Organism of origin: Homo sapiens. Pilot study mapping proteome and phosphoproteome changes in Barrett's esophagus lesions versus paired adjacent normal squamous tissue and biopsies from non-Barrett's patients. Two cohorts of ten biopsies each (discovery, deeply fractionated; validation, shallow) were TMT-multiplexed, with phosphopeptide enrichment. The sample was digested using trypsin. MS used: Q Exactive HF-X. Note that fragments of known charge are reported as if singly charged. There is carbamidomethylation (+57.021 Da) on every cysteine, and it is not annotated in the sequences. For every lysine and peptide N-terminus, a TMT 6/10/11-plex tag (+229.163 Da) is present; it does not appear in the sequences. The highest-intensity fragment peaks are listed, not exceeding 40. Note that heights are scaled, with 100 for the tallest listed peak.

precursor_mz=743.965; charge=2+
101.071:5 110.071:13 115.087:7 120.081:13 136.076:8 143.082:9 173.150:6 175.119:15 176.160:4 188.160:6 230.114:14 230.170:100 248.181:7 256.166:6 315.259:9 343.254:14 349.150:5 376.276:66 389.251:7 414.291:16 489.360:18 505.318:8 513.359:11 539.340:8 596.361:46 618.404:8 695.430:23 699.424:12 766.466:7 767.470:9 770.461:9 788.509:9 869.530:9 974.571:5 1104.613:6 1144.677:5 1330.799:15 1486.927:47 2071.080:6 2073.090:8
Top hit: LAVADAVIEK 0.99
Elemental formula: C62[13C]8H121N13[15N]2O19
Intensity explained: 54%
Backbone bonds with an ion: 8 of 9
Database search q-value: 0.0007
Protein: Tryptophan--tRNA ligase, mitochondrial (WARS2, Q9UGM6)
Residues: 304-313
Organism: Homo sapiens
Order not fixed by the main ion series: A4-D5
Labelled peaks:
m/z 230.170: intact tag
m/z 315.259: a1
m/z 343.254: b1
m/z 376.276: y1
m/z 414.291: b2
m/z 505.318: y2
m/z 513.359: b3
m/z 618.404: y3
m/z 699.424: b5
m/z 770.461: b6
m/z 788.509: y5
m/z 869.530: b7
m/z 974.571: y7
m/z 1144.677: y9
m/z 1486.927: precursor